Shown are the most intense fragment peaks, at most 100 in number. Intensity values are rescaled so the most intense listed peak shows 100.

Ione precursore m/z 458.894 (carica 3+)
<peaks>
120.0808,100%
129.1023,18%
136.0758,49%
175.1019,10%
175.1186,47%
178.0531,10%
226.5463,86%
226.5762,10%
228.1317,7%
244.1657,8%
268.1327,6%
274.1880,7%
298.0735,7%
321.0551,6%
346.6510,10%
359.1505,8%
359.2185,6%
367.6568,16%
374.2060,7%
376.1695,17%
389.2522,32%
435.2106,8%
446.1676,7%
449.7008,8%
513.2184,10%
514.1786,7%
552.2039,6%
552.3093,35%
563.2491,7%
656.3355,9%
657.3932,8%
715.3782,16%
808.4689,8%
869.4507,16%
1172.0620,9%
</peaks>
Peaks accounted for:
175.1186	y1
389.2522	y3
552.3093	y4
715.3782	y5
869.4507	y7
563.2491	b5
120.0808	immonium F
136.0758	immonium Y
Candidates:
* FDKDGPYYTLR (99%)
Chemical formula: C64H91N15O19
Calculated mass: 1373.6616 Da
Share of listed intensity explained: 49%
Bonds covered: 6 of 10
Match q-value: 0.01
Precursor neutral mass: 1373.660 Da
Residues whose order the peaks leave open: F1-D4, T9-L10

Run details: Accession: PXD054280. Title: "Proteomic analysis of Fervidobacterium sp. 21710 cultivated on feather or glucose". Sample conditions: organism: Fervidobacterium sp; strain: DSM 21710; genome: CP126500. Digestion protease: trypsin. Instrument for these spectra: Orbitrap Exploris 480.